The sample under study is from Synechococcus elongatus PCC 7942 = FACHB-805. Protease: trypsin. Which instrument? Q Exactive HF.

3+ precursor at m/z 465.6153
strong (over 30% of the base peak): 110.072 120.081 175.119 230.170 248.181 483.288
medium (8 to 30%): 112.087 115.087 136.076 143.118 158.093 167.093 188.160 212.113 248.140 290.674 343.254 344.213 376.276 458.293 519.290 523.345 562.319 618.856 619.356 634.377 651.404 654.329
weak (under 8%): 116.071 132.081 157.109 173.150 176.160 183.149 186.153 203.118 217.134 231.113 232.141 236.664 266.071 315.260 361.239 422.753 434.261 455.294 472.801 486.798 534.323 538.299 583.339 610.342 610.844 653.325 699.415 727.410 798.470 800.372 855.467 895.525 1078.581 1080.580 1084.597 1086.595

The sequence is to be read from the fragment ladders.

With a charge of 3+, the precursor at m/z 465.6153 amounts to 1393.824 Da as a neutral molecule.

y series from the C-terminal end, starting value H2O + H+ (19.018):
y1 376.276: +357.258 = K(+229.16)
y2 523.345: +147.069 = F
y3 651.404: +128.059 = Q
y4 798.470: +147.066 = F
y5 895.525: +97.055 = P
Subtracting the last y ion from MH+: 499.31 = a gap that could be N + R, after taking off the terminal +229.16

Putting the steps together: <499.31>PFQFK[+229.1629]. This is not a full sequence.

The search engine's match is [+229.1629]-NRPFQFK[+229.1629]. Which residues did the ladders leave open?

499.31: [+229.1629]-NR, 499.307 by calculation
Its calculated mass is 1393.824 Da, and the precursor gives 1393.824.

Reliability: secure
Peak annotations:
intact tag: 230.170
F immonium: 120.081
b2-NH3: 483.288
y1: 376.276
y2: 523.345
y3-NH3: 634.377
R-NH3 immonium: 112.087
b3-NH3 2+: 290.674
b1: 344.213
y3: 651.404
y5: 895.525
b4-NH3: 727.410
b5-NH3: 855.467
y4: 798.470